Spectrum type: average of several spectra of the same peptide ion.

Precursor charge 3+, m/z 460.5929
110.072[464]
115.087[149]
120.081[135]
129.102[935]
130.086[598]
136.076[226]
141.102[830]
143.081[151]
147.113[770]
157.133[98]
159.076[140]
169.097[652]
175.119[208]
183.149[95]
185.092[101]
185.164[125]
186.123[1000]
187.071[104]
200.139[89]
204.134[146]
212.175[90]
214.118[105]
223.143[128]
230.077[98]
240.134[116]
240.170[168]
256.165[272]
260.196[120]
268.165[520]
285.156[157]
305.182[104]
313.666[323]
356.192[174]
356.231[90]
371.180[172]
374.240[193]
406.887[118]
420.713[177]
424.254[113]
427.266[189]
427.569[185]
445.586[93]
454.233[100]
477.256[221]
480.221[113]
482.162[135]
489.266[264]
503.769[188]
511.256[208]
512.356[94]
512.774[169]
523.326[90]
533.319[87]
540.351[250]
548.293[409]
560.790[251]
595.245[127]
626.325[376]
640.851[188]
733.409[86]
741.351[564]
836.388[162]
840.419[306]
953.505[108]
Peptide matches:
* VK[Carbamidomethyl]AALVDHDNIK - highly likely, 85%
* [Carbamidomethyl]-VKAALVDHDNIK - less likely, 10%
Positional isomers that this scan does not fully resolve.
Modified residues: carbamidomethylation on K2; Backbone bonds with an ion: 11 of 11; Taxon: Escherichia coli; Order not fixed by the main ion series: none
Fragment annotation for the leading candidate:
y1 147.113
y2 260.196
y3 374.240
y4 489.266
y5 626.325
y5++ 313.666
y6 741.351
y6++ 371.180
y7 840.419
y7++ 420.713
y8 953.505
y8++ 477.256
y9++ 512.774
y10++ 548.293
y11++ 640.851
y11+++ 427.569
b3 356.231
b4 427.266
b5 540.351
b9++ 503.769
b10++ 560.790
y1-H2O 129.102
y1-NH3 130.086
b2-NH3 268.165
b5-NH3 523.326
a5 512.356
int(AA-CO) 115.087
int(AA) 143.081
int(DN) 230.077
int(AAL) 256.165
int(HDNI) 480.221
int(DHDN) 482.162
imm. H 110.072

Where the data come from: Taxonomy: Escherichia coli. MS/MS fragmentation: HCD.